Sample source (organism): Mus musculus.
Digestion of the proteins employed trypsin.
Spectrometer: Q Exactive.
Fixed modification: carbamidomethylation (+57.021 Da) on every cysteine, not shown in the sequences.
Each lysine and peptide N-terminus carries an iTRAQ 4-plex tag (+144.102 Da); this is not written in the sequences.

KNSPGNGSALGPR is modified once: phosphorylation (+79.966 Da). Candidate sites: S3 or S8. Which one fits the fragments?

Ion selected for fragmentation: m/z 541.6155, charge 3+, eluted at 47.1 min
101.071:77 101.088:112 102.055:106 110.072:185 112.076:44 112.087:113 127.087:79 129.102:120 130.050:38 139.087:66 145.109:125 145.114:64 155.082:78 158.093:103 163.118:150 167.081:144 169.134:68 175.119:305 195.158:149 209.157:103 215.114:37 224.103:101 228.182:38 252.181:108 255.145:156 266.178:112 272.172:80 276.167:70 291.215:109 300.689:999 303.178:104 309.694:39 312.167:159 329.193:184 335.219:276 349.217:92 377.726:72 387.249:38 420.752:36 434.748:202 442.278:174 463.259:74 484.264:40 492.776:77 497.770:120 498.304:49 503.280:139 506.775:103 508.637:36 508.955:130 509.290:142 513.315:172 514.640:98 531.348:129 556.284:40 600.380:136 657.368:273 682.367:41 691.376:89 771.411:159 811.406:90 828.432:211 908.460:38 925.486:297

Result: site S3, KNS[Phospho]PGNGSALGPR. Ion(s) y7 at 657.368, y9 at 828.432 and y10 at 925.486: match for S3, no match for S8.

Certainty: confident, 99%
Identified fragments:
- 175.119: y1 +R
- 272.172: y2 +P
- 329.193: y3 +G
- 442.278: y4 +L
- 513.315: y5 +A
- 657.368: y7 +GS
- 771.411: y8 +N
- 828.432: y9 +G
- 925.486: y10 +P
- 209.157: b1++ +K
- 531.348: b2 +N
- 266.178: b2++
- 158.093: y1-NH3
- 255.145: y2-NH3
- 312.167: y3-NH3
- 811.406: y9-NH3
- 908.460: y10-NH3
- 300.689: b3-H3PO4++
- 349.217: b4-H3PO4++
- 377.726: b5-H3PO4++
- 434.748: b6-H3PO4++
- 463.259: b7-H3PO4++
- 506.775: b8-H3PO4++
- 508.955: precursor-H3PO4+++
- 127.087: internal-PG-CO
- 155.082: internal-PG
- 112.087: Imm-R-NH3
- 145.109: whole tag
- 509.290: precursor-H3PO4+++ isotope